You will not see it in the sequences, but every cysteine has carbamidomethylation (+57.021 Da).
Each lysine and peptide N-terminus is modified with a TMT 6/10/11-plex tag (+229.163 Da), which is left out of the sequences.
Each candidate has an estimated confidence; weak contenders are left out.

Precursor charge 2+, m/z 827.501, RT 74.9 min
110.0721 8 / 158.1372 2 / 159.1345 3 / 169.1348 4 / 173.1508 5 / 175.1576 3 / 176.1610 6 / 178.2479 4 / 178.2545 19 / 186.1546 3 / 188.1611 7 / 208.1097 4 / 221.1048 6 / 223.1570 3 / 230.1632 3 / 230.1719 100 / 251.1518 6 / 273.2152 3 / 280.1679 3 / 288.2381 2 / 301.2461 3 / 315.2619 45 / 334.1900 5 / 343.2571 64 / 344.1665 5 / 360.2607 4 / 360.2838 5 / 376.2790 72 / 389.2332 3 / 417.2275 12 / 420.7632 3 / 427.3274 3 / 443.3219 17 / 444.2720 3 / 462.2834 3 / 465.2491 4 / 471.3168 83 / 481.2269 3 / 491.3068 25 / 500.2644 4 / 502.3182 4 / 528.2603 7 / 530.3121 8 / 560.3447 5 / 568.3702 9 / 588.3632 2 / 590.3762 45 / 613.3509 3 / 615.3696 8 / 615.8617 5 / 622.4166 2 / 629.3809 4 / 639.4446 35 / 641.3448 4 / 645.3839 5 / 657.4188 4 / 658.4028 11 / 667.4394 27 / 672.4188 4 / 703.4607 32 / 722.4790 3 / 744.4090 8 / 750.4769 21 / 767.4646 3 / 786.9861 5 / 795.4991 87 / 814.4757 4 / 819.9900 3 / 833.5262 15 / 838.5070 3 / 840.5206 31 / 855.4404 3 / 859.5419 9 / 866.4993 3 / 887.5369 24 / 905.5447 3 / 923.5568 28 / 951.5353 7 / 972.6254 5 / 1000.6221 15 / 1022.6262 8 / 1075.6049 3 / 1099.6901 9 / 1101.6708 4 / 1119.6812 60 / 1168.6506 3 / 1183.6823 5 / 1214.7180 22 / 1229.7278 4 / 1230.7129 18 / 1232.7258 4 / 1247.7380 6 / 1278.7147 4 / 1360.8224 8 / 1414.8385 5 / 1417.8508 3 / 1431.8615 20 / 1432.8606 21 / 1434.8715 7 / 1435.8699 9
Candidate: IQPVM(ox)HIVDK (confidence 99%)
Calculated monoisotopic mass: 1652.9689 Da
Intensity explained: 71%
Bonds covered: 9 of 9
Organism: Desulfitobacterium hafniense
Peak assignments: 376.2790: y1; 491.3068: y2; 590.3762: y3; 703.4607: y4; 840.5206: y5; 420.7632: y5 2+; 1183.6823: y8; 343.2571: b1; 471.3168: b2; 568.3702: b3; 667.4394: b4; 814.4757: b5; 951.5353: b6; 1278.7147: b9; 923.5568: y6-CH4SO; 1022.6262: y7-CH4SO; 1119.6812: y8-CH4SO; 1247.7380: y9-CH4SO; 750.4769: b5-CH4SO; 887.5369: b6-CH4SO; 1000.6221: b7-CH4SO; 1099.6901: b8-CH4SO; 1214.7180: b9-CH4SO; 315.2619: a1; 443.3219: a2; 639.4446: a4; 795.4991: precursor-CH4SO 2+; 344.1665: internal PVM(ox); 465.2491: internal HIVD; 481.2269: internal PVM(ox)H; 110.0721: immonium H; 230.1719: intact tag

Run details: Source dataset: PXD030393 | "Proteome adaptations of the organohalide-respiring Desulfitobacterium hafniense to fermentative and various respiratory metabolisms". Derived from Desulfitobacterium hafniense DCB-2. The sample: strain: DCB-2; material: cells; extract: OFF-Gel peptide fraction; fraction: 09. The peptides result from digestion with trypsin. Mass spectrometer Orbitrap Fusion Lumos, fragmentation HCD.